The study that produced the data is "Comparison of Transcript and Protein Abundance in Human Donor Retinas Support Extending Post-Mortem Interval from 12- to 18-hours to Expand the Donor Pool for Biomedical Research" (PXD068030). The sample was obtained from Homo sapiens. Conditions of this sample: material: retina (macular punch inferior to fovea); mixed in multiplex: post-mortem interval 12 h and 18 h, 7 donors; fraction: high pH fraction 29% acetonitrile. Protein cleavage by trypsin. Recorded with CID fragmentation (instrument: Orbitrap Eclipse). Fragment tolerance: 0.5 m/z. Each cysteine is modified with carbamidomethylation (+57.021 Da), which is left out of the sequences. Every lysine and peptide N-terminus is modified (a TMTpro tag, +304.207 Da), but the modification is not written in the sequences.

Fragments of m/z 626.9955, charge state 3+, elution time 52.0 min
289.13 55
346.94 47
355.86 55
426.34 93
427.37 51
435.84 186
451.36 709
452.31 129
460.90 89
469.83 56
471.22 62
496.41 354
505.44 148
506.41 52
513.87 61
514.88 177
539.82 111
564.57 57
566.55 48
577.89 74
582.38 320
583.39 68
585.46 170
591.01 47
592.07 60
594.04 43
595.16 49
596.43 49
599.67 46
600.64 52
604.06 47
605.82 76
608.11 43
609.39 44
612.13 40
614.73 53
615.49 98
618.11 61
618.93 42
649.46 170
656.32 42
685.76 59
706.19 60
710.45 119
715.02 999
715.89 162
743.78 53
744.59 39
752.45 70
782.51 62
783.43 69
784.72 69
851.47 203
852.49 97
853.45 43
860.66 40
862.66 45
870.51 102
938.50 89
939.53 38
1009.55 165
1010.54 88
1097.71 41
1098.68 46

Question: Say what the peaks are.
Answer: 451.36 -> y1; 582.38 -> y2; 710.45 -> y3; 870.51 -> y4; 435.84 -> y4^2+; 471.22 -> y5^2+; 514.88 -> y6^2+; 752.45 -> b5; 851.47 -> b6; 426.34 -> b6^2+; 938.50 -> b7; 469.83 -> b7^2+; 1009.55 -> b8; 505.44 -> b8^2+; 585.46 -> b9^2+; 649.46 -> b10^2+; 715.02 -> b11^2+; 460.90 -> b7-H2O^2+; 496.41 -> b8-H2O^2+; 452.31 -> y1 13C; 583.39 -> y2 13C; 939.53 -> b7 13C; 1010.54 -> b8 13C

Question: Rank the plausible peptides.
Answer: GGFGEVSACQMK
Confidence: 99%

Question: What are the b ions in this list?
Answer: b5, b6, b7, b8, b9, b10 and b11.